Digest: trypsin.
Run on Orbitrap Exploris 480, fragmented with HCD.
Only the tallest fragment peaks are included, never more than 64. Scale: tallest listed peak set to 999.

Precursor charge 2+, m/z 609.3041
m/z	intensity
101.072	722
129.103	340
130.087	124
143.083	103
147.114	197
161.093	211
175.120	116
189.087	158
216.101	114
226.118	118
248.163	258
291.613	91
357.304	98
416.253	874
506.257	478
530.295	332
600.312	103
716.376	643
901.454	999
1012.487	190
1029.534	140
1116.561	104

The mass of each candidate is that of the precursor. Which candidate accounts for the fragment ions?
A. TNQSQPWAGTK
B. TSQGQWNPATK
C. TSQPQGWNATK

B, i.e. TSQGQWNPATK. Match counts for b and y ions: 4 for A, 8 for B and 5 for C.

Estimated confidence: secure, 99%
Assigned peaks: 101.072 imm. Q | 129.103 y1-H2O | 130.087 y1-NH3 | 147.114 y1 | 161.093 a2 | 189.087 b2 | 216.101 internal SQ | 248.163 y2 | 416.253 y4 | 506.257 y9-H2O^2 | 530.295 y5 | 716.376 y6 | 901.454 y8 | 1012.487 y9-NH3 | 1116.561 y10